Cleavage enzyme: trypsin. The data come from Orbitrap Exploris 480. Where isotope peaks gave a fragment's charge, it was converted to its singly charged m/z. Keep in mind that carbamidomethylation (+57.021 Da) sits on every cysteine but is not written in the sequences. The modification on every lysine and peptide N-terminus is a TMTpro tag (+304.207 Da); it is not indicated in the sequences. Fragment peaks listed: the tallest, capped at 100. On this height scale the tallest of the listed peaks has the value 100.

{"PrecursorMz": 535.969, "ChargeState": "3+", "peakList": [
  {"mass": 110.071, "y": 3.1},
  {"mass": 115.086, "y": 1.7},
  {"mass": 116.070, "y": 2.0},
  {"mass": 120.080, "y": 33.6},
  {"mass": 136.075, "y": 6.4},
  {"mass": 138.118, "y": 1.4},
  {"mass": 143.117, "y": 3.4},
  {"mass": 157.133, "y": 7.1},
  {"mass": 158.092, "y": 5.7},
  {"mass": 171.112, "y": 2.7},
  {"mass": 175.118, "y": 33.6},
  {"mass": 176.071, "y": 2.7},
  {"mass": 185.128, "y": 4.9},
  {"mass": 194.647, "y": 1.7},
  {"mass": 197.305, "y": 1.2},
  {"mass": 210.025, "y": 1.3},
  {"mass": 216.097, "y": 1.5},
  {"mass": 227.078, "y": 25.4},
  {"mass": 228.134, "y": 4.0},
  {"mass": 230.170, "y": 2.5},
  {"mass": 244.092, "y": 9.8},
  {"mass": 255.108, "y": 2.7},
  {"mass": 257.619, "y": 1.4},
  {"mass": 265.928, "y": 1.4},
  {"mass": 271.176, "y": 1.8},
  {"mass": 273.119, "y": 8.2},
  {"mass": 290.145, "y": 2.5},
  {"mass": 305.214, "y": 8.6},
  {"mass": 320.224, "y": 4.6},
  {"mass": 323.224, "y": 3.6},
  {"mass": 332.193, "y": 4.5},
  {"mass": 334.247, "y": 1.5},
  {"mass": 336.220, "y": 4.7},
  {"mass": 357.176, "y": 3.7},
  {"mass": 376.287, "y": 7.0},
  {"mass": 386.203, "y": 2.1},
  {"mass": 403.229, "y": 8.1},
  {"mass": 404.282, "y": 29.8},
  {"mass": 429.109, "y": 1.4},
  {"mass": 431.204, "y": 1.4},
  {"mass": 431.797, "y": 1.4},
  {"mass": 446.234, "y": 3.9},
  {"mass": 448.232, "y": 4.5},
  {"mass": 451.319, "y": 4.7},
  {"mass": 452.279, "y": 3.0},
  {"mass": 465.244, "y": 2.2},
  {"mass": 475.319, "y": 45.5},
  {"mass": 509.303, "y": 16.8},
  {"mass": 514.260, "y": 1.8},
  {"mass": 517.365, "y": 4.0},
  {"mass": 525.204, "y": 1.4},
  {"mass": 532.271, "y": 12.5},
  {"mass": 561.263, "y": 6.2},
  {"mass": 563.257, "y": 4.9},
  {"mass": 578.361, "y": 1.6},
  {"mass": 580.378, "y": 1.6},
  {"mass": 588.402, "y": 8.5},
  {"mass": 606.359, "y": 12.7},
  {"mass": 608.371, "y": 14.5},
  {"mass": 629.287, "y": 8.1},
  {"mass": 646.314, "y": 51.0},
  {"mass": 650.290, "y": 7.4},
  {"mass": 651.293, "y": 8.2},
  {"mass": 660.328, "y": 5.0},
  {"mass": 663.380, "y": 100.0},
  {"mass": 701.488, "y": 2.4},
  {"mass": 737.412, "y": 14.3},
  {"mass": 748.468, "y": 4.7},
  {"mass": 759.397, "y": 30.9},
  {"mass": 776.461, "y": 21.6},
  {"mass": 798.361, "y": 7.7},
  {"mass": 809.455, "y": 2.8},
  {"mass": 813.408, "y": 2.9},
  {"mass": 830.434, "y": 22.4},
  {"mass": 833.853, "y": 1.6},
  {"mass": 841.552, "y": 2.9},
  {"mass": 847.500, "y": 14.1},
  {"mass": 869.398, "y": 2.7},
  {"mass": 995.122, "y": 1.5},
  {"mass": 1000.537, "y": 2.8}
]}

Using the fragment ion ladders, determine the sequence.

Since the precursor at m/z 535.969 has charge 3+, its neutral mass is 1604.885 Da.

y series, reading in from the C-terminus, initial value water plus a proton (19.018):
y1 175.118: +156.100 = R
y2 290.145: +115.027 = D
y3 403.229: +113.084 = L/I
y4 532.271: +129.042 = E
y5 646.314: +114.043 = N
y6 759.397: +113.083 = L/I
y7 830.434: +71.037 = A
y9 1000.537: +170.103 = a gap consistent with A + V, or G + L/I
Beyond the last y ion, up to the whole peptide (MH+): 605.36 = an unassigned stretch

b ladder as read from the N-terminus, with a proton (1.007) as the base:
b1 404.282: +403.275 = V with the terminal +304.21
b2 475.319: +71.037 = A
b3 606.359: +131.040 = M
b4 663.380: +57.021 = G
b5 776.461: +113.081 = L/I
b6 847.500: +71.039 = A

The match is the peptide VAMGLALNEIDR. Its calculated mass is 1604.888 Da. The masses do not tell L from I, so that choice is not read from the ladders.

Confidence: 99%
Matched peaks: 143.117 [internal GL-CO]; 157.133 [internal LA-CO]; 158.092 [y_1-NH3]; 171.112 [internal GL]; 175.118 [y_1]; 185.128 [internal LA]; 216.097 [internal NE-CO]; 228.134 [internal LN]; 244.092 [internal NE]; 273.119 [y_2-NH3]; 290.145 [y_2]; 305.214 [cleaved tag]; 357.176 [internal LNE]; 376.287 [a_1]; 386.203 [y_3-NH3]; 403.229 [y_3]; 404.282 [b_1]; 475.319 [b_2]; 514.260 [y_4-H2O]; 532.271 [y_4]; 578.361 [a_3]; 606.359 [b_3]; 629.287 [y_5-NH3]; 646.314 [y_5]; 663.380 [b_4]; 748.468 [a_5]; 759.397 [y_6]; 776.461 [b_5]; 813.408 [y_7-NH3]; 830.434 [y_7]; 847.500 [b_6]; 1000.537 [y_9]